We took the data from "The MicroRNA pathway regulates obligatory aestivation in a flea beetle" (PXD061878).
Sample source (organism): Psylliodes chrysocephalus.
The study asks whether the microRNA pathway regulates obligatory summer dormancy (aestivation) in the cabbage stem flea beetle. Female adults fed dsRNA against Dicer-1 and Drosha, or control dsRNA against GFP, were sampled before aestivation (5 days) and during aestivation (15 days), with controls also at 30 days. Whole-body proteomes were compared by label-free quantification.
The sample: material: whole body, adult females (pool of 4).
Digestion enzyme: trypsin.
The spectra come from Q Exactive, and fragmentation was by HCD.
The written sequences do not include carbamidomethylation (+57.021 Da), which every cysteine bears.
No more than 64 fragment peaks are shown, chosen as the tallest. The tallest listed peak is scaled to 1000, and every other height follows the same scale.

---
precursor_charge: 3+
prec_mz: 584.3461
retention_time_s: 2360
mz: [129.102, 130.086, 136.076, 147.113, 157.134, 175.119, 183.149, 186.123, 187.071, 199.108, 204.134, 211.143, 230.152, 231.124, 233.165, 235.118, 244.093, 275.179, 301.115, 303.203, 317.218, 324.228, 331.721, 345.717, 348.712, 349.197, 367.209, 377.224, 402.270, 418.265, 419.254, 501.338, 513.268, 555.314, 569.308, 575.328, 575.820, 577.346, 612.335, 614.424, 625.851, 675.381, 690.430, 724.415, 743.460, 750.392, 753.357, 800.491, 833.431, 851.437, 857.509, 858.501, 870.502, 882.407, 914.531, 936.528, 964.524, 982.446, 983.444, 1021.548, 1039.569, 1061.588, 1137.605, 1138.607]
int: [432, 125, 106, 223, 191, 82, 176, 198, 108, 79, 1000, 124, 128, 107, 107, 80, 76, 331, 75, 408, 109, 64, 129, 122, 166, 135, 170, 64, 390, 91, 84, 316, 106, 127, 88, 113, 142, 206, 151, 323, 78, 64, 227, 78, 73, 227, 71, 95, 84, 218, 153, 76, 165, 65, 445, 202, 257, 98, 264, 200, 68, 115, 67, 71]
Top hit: TKHPILFGGGELVVVGK 99%
Modifications: none
Molecular formula: C82H135N21O21
Monoisotopic mass: 1750.0141 Da
Cleavages seen: 14 of 16
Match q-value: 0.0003
Observed mass: 1750.016 Da
Order taken from the database: T1-K2, P4-I5
Peak identities: 129.10 = y1-H2O | 130.09 = y1-NH3 | 147.11 = y1 | 183.15 = internal PI-CO | 186.12 = y2-H2O | 187.07 = internal GE | 204.13 = y2 | 211.14 = internal PI | 230.15 = b2 | 235.12 = internal HP | 244.09 = internal GGE | 301.12 = internal GGGE | 303.20 = y3 | 324.23 = internal PIL | 345.72 = b6²⁺ | 349.20 = b3-H2O | 367.21 = b3 | 402.27 = y4 | 419.25 = b7²⁺ | 501.34 = y5 | 569.31 = b11²⁺ | 577.35 = b5 | 614.42 = y6 | 625.85 = b12²⁺ | 675.38 = b13²⁺ | 690.43 = b6 | 743.46 = y7 | 800.49 = y8 | 857.51 = y9 | 914.53 = y10 | 1061.59 = y11 | 1137.61 = b11 | 1138.61 = b11 13C
Probably co-isolated: RLGFFETLGK [z=2] - 317.22 = y3 | 418.27 = y4 | 750.39 = b6 | 851.44 = b7 | 964.52 = b8 | 1021.55 = b9